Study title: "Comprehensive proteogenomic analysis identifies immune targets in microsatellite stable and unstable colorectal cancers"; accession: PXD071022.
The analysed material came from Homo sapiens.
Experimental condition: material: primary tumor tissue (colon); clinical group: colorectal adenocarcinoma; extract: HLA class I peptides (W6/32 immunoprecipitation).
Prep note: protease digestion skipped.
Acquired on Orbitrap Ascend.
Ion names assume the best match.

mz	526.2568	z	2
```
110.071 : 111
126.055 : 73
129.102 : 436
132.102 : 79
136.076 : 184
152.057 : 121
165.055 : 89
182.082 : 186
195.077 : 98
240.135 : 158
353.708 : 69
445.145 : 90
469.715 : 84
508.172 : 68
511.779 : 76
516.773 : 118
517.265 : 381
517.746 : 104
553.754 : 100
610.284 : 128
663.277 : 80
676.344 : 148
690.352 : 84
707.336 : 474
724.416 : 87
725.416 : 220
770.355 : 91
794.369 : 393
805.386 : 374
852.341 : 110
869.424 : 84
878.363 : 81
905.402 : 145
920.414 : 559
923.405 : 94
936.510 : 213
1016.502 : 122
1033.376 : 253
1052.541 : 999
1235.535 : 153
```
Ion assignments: 132.102 y1 +L | 610.284 y5 | 707.336 y6 +P | 794.369 y7 +S | 923.405 y8 +E | 676.344 b6 | 805.386 b7 +E | 920.414 b8 +D | 905.402 y8-H2O | 240.135 b2-H2O | 517.746 p-NH3^2+ | 110.071 H immonium
Proposed peptide: KESPPHEDL
Reliability: 0.99
Modified residues: none | Formula: C45H70N12O17 | Mass error: +0.8 ppm | Intensity explained: 37% | Source protein: Cytosolic carboxypeptidase 1 (AGTPBP1, Q9UPW5) | Residues: 123-131 | Precursor neutral mass: 1050.499 Da